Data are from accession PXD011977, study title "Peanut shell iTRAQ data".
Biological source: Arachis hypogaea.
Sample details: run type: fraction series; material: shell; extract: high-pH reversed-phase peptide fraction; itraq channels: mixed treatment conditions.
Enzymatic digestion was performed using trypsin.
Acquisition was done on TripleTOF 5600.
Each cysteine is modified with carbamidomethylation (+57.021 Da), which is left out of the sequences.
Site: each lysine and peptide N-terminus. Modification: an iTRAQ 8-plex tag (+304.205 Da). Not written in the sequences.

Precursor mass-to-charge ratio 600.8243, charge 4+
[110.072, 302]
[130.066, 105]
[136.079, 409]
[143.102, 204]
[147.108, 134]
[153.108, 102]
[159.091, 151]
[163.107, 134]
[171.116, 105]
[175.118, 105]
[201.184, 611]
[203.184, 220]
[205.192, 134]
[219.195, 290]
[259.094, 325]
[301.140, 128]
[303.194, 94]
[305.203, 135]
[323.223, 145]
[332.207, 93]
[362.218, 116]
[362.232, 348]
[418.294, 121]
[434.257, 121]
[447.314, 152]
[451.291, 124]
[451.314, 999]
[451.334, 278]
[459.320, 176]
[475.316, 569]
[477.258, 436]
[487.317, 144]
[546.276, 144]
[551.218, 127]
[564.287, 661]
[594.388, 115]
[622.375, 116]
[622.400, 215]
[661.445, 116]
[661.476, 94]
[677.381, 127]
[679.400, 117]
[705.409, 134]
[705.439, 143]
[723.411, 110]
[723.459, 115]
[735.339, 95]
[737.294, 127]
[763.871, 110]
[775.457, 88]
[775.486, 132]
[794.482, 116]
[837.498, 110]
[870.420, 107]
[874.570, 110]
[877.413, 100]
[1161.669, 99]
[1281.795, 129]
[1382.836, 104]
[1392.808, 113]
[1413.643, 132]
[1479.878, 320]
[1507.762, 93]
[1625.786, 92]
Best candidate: GDSLN[+0.9840]ASYYHIVNPLK (prob. 85%)
PTMs: deamidation on N5 | Chemical formula: C95[13C]14H170N26[15N]2O32 | Error: -11.0 ppm | Bond coverage: 9 of 15 | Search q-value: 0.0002 | Protein's organism: Arachis hypogaea | Precursor neutral mass: 2399.268 Da | Order not shown by the fragments: N5-H10, P14-L15
Annotation: 110.072 = imm(H), 136.079 = imm(Y), 362.232 = b1+, 451.314 = y1+, 477.258 = b2+, 546.276 = b3-H2O+, 551.218 = int(SYYH), 564.287 = b3+, 661.445 = y3+, 677.381 = b4+, 763.871 = b11++, 775.486 = y4+, 870.420 = b13++, 874.570 = y5+, 1413.643 = b10+, 1625.786 = b12+